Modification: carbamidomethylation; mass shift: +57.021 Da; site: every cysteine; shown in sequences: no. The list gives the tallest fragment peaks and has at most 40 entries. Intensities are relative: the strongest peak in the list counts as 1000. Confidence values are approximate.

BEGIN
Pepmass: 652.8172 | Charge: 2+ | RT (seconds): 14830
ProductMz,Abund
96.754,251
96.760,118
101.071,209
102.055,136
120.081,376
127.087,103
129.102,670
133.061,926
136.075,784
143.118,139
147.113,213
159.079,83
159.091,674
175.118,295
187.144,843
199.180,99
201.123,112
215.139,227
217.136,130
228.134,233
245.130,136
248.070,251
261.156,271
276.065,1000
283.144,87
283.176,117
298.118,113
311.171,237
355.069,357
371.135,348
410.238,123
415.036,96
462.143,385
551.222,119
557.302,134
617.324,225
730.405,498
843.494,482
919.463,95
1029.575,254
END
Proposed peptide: DCWIINLENK, probability 99%
Formula: C57H89N15O18S | Calculated mass: 1303.6231 Da | Precursor error: -2.5 ppm | Share of listed intensity explained: 42% | Bonds covered: 6 of 9 | Observed mass: 1303.620 Da | Residues the ladder does not order: D1-C2, N6-E8
Matched peaks: y(1) +K 147.113; y(2) +N 261.156; y(5) +NLE 617.324; y(6) +I 730.405; y(7) +I 843.494; y(8) +W 1029.575; b(2) +DC 276.065; b(3) +W 462.143; y(1)-H2O 129.102; a(2) 248.070; imm(E) 102.055; imm(W) 159.091

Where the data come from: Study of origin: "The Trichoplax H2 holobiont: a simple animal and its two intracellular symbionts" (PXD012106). Sample from Trichoplax sp. H2. The sample was digested using trypsin. The fragmentation method was HCD, and the measurements were made on Q Exactive.